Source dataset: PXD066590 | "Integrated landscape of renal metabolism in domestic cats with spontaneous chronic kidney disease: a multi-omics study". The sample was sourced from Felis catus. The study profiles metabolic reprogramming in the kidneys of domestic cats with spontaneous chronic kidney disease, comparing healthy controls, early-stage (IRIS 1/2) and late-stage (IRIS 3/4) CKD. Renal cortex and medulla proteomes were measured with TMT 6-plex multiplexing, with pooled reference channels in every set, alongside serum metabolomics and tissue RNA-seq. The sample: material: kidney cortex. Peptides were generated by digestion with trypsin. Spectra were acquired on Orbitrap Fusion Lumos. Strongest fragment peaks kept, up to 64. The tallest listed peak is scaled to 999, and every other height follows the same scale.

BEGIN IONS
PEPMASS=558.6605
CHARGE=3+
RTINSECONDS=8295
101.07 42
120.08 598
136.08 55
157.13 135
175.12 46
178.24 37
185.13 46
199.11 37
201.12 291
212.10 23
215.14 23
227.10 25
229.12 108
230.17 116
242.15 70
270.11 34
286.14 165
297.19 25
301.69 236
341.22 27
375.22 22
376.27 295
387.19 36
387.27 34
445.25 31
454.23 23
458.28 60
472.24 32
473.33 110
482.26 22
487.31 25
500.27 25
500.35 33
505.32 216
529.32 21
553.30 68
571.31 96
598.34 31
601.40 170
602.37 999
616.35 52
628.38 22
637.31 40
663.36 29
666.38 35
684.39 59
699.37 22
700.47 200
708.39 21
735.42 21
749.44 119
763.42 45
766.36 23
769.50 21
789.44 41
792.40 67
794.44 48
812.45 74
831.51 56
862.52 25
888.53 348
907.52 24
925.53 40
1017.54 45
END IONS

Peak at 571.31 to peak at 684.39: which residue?
The spacing of 113.08 matches leucine or isoleucine (L/I), whose residue mass is 113.08.

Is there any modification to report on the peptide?
Yes, this peptide has a TMT 6/10/11-plex tag on K13.

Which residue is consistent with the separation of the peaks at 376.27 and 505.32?
The spacing comes out at 129.05. That corresponds to glutamate (E), residue mass 129.04.

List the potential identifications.
* ALGTEVIQLFPEK[+229.1629] (confident, 99%)

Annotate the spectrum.
Imm-Q 101.07; Imm-F 120.08; a2 157.13; b2 185.13; internal PE-CO 199.11; internal EV-CO 201.12; internal PE 227.10; internal EV 229.12; tag ion 230.17; b3 242.15; y3^2 301.69; internal VIQ 341.22; y4^2 375.22; y1 376.27; internal GTEV 387.19; b5-H2O 454.23; b5 472.24; y2-H2O 487.31; y2 505.32; b6-H2O 553.30; b6 571.31; y3 602.37; b7 684.39; y4 749.44; b8-H2O 794.44; b8 812.45; y5 862.52; b9-H2O 907.52; b9 925.53

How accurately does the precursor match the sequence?
The mass error is -0.4 ppm, as the calculated m/z is 558.6607.

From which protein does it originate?
Apoptosis inducing factor mitochondria associated 1 (AIFM1, A0ABI7W2A8), residues 342 to 354 (not unique: other genes encoding it, 1).

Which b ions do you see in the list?
b2, b3, b5, b6, b7, b8 and b9.